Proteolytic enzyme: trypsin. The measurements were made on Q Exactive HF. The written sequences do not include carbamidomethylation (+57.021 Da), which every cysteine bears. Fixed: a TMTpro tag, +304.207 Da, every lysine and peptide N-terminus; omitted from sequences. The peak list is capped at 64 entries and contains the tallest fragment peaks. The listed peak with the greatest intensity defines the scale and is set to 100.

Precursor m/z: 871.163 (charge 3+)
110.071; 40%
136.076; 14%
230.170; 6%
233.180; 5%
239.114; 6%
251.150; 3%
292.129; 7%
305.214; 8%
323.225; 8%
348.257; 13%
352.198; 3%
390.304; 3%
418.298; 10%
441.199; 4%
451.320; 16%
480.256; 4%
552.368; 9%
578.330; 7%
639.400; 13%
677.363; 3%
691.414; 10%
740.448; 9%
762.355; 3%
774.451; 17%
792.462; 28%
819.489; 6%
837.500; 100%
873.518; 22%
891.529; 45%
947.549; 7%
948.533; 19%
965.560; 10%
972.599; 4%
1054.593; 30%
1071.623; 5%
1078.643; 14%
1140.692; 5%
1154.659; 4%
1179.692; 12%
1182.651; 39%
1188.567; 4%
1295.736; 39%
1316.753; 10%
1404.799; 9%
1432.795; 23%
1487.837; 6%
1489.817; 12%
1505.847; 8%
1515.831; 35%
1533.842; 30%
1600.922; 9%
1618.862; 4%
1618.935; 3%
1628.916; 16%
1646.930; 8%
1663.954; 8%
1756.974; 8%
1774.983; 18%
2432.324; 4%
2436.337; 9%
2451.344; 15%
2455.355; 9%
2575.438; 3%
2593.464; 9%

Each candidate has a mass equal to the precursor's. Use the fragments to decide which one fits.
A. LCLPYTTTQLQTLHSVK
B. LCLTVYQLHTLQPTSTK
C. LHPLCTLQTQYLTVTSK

B, that is, LCLTVYQLHTLQPTSTK. b and y ions with a match: 4 for A, 21 for B and 3 for C.

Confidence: 99%
Fragment ions: 451.32 [y1 +K], 552.37 [y2 +T], 639.40 [y3 +S], 740.45 [y4 +T], 837.50 [y5 +P], 965.56 [y6 +Q], 1078.64 [y7 +L], 1179.69 [y8 +T], 1316.75 [y9 +H], 418.30 [b1 +L], 578.33 [b2 +C], 691.41 [b3 +L], 792.46 [b4 +T], 891.53 [b5 +V], 1054.59 [b6 +Y], 1182.65 [b7 +Q], 1295.74 [b8 +L], 1432.80 [b9 +H], 1533.84 [b10 +T], 1646.93 [b11 +L], 1774.98 [b12 +Q], 819.49 [y5-H2O], 947.55 [y6-H2O], 948.53 [y6-NH3], 774.45 [b4-H2O], 873.52 [b5-H2O], 1515.83 [b10-H2O], 1628.92 [b11-H2O], 1756.97 [b12-H2O], 390.30 [a1], 1154.66 [a7], 1404.80 [a9], 1505.85 [a10], 1618.94 [a11], 239.11 [internal HT], 251.15 [internal LH], 292.13 [internal YQ], 352.20 [internal LHT], 480.26 [internal QLHT], 110.07 [Imm-H], 136.08 [Imm-Y], 305.21 [cleaved tag]